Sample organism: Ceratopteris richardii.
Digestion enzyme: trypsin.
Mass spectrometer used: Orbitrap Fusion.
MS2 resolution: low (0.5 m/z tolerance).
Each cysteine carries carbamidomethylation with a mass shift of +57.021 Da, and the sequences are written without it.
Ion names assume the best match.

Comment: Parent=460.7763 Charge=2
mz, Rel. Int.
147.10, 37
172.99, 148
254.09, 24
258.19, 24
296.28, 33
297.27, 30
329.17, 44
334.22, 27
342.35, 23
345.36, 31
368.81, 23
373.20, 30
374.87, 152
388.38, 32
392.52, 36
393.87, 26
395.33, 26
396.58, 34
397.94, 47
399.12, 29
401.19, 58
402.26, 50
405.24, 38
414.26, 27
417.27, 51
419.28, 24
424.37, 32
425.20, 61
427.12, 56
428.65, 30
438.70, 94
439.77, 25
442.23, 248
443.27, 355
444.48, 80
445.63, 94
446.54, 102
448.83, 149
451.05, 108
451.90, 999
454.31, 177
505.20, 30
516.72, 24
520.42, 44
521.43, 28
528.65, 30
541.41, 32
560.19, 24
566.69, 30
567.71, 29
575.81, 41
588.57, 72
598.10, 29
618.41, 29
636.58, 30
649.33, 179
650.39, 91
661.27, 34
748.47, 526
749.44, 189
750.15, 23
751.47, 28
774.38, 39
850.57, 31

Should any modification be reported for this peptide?
None to report.

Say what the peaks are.
y1 at 147.10, y4 at 520.42, y5 at 649.33, y6 at 748.47, y6(2+) at 374.87, b2 at 172.99, b4 at 401.19, b6 at 661.27, b7 at 774.38, b3-18 at 254.09, prec-18(2+) at 451.90, y5+i at 650.39, y6+i at 749.44

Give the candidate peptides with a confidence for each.
* ATVEFILK (high)

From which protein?
PPIase cyclophilin-type domain-containing protein (KP509_25G015100, A0A8T2RQX2), residues 257 to 264.